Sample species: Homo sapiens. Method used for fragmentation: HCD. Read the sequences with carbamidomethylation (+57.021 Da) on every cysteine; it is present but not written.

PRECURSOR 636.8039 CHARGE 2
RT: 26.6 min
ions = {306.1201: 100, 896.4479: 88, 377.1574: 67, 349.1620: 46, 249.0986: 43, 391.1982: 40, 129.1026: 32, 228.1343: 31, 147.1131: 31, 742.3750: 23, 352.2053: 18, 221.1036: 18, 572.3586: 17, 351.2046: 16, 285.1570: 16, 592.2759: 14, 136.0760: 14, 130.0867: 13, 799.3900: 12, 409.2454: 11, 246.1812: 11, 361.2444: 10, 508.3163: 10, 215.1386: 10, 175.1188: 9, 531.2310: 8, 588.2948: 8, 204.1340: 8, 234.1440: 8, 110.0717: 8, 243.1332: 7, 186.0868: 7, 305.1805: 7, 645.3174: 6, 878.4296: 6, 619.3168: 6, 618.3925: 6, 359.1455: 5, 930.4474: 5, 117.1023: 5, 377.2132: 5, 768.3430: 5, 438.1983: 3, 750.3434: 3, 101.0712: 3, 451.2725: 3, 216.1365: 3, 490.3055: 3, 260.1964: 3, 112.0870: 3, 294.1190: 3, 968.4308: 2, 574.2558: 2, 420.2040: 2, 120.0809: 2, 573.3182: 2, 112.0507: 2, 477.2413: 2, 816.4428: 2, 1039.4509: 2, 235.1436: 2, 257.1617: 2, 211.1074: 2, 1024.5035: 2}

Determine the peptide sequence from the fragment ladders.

Since the precursor at m/z 636.8039 has charge 2+, its neutral mass is 1271.593 Da.

Here is the y series, read from the C-terminus and starting from water plus a proton (19.018):
y1 147.1131: +128.0953 = K
y2 234.1440: +87.0309 = S
y3 305.1805: +71.0365 = A
y4 420.2040: +115.0235 = D
y6 588.2948: +168.0908 = perhaps A + P (order unknown)
y7 645.3174: +57.0226 = G
y8 742.3750: +97.0576 = P
y9 799.3900: +57.0150 = G
y10 896.4479: +97.0579 = P
y 1024.5035: +128.0556 = perhaps Q, or A + G (order unknown)
Gap from the last y ion to MH+: 248.10 = perhaps F + T, or M(+15.99) + T (order unknown)

The b ladder begins at 1.007 (a proton) and is read from the N-terminus:
b2 249.0986: +248.0913 = perhaps M(+15.99) + T (order unknown)
b3 306.1201: +57.0215 = G
b4 377.1574: +71.0373 = A
b6 531.2310: +154.0736 = perhaps G + P (order unknown)
b 968.4308: +437.1998 = a stretch that the mass alone does not identify
b 1039.4509: +71.0201 = A
Gap from the last b ion to MH+ - H2O: 215.14 = perhaps K + S (order unknown)

What the steps support is <248.0913>GAPGPG<168.0908>DASK; they leave the rest open.

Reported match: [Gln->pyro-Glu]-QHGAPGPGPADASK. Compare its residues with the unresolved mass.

[Gln->pyro-Glu]-QH accounts for the 248.0913 gap (calc. 248.091).
PA accounts for the 168.0908 gap (calc. 168.090).
Peptide mass: 1271.589 Da (calculated).

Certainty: 0.99
Assigned peaks: 147.11 y1, 234.14 y2, 305.18 y3, 420.20 y4, 588.29 y6, 645.32 y7, 742.38 y8, 799.39 y9, 896.45 y10, 1024.50 y12, 249.10 b2, 306.12 b3, 377.16 b4, 531.23 b6, 968.43 b11, 1039.45 b12, 129.10 y1-18, 130.09 y1-17, 216.14 y2-18, 391.20 y9-18^2, 878.43 y10-18, 359.15 b4-18, 221.10 a2, 349.16 a4, 438.20 int. PGPAD, 477.24 int. PGPGPA, 101.07 immonium Q, 110.07 immonium H